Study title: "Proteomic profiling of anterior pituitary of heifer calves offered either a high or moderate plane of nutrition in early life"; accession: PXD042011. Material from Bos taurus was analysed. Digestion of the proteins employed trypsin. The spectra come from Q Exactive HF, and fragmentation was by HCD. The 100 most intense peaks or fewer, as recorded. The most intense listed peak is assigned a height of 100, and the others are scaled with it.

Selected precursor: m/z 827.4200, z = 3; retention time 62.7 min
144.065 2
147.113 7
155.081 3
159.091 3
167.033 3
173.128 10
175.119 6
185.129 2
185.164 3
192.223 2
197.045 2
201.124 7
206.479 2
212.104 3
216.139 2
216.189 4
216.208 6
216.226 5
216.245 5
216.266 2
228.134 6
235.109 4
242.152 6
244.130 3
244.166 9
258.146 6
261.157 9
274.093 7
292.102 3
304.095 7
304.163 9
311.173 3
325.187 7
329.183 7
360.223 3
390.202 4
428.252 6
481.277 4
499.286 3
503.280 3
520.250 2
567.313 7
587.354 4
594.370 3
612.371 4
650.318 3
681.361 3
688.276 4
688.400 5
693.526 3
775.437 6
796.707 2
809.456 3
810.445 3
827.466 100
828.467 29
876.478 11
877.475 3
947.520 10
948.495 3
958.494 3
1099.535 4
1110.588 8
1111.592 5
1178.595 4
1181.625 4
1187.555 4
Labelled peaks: 876.478: y9, 173.128: a2, 947.520: y10, 261.157: y2, 1110.588: y11, 201.124: b2, 329.183: b4, 147.113: y1, 242.152: internal AVA, 428.252: b5, 228.134: internal NL, 775.437: y8, 258.146: b3, 1111.592: y11 iso1, 688.400: y7, 481.277: b6-H2O, 587.354: y6, 235.109: internal AY, 1181.625: y12, 612.371: b7, 594.370: b7-H2O, 499.286: b6, 360.223: y3, 311.173: b4-H2O, 877.475: y9 iso1, 244.130: y2-NH3, 185.129: internal AL
Sequence: TVGAVALDC(cam)QGNLAYATSTGGIVNK
Match probability: 0.99
Modifications: carbamidomethylation on C9; Chemical formula: C105H174N30O37S; Share of listed intensity explained: 35%; Protein's organism: Bos taurus; Termini: one end was not made by the enzyme